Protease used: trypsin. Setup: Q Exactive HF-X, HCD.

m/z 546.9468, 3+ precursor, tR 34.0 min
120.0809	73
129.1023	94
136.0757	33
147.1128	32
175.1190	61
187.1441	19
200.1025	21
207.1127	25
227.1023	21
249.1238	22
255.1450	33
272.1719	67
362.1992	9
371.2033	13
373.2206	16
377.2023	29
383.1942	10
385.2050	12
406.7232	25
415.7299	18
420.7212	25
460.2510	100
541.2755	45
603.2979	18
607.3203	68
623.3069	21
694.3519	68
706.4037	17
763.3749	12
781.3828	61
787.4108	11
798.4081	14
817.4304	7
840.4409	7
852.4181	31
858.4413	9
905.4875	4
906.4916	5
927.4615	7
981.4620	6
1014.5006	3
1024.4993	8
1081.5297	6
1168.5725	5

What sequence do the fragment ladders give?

With a charge of 3+, the precursor at m/z 546.9468 amounts to 1637.819 Da as a neutral molecule.

y series, reading in from the C-terminus, initial value water plus a proton (19.018):
y1 175.1190: +156.1012 = R
y2 272.1719: +97.0529 = P
y3 373.2206: +101.0487 = T
y4 460.2510: +87.0304 = S
y5 607.3203: +147.0693 = F
y6 694.3519: +87.0316 = S
y7 781.3828: +87.0309 = S
y8 852.4181: +71.0353 = A
y9 981.4620: +129.0439 = E
From the last y ion to the whole peptide (MH+): 657.36 = an unresolved gap

The b series is read from the N-terminus and starts from a proton (1.007):
b ion 787.4108: +786.4035 = an unresolved gap
b ion 858.4413: +71.0305 = A

From these steps alone: [657.36 Da]EASSFSTPR.

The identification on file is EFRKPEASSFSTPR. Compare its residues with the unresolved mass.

The gap of 657.36 is EFRKP, calculated 657.360.
Its calculated mass is 1637.816 Da, and the precursor gives 1637.819.

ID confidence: 99%
Fragment matches: 120.0809 imm. F, 175.1190 y1+, 227.1023 int. PE, 249.1238 a2+, 255.1450 y2-NH3+, 272.1719 y2+, 373.2206 y3+, 385.2050 b6-H2O++, 420.7212 b7-H2O++, 460.2510 y4+, 541.2755 precursor-NH3+++, 607.3203 y5+, 694.3519 y6+, 763.3749 y7-H2O+, 781.3828 y7+, 787.4108 b6+, 840.4409 b7-H2O+, 852.4181 y8+, 858.4413 b7+, 927.4615 b8-H2O+, 981.4620 y9+, 1014.5006 b9-H2O+